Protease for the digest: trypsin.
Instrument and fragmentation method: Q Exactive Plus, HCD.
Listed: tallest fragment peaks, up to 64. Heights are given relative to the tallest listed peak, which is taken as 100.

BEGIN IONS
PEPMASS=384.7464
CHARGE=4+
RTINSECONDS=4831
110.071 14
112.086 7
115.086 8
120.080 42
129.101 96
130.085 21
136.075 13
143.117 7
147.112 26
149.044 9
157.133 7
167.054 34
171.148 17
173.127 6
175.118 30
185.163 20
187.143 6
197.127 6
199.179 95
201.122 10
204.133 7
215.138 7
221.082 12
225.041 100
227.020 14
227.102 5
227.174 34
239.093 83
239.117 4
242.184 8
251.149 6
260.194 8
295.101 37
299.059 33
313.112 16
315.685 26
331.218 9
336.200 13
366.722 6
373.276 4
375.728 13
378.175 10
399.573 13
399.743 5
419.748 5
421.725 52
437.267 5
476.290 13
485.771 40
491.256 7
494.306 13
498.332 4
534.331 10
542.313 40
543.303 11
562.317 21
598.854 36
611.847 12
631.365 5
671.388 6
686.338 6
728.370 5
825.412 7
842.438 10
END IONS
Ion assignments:
112.086: imm. R-NH3
175.118: y1
199.179: a2
227.174: b2
315.685: y5++
331.218: y2
399.573: y10+++
421.725: y7++
437.267: y11+++
485.771: y8++
542.313: y9++
598.854: y10++
728.370: y6-NH3
825.412: y7-NH3
842.438: y7
Interpretation: ILILIKPDAVERR, 0.99
Modified residues: none; Molecular formula: C70H126N20O18; Share of listed intensity explained: 33%; Cleavages seen: 8 of 12; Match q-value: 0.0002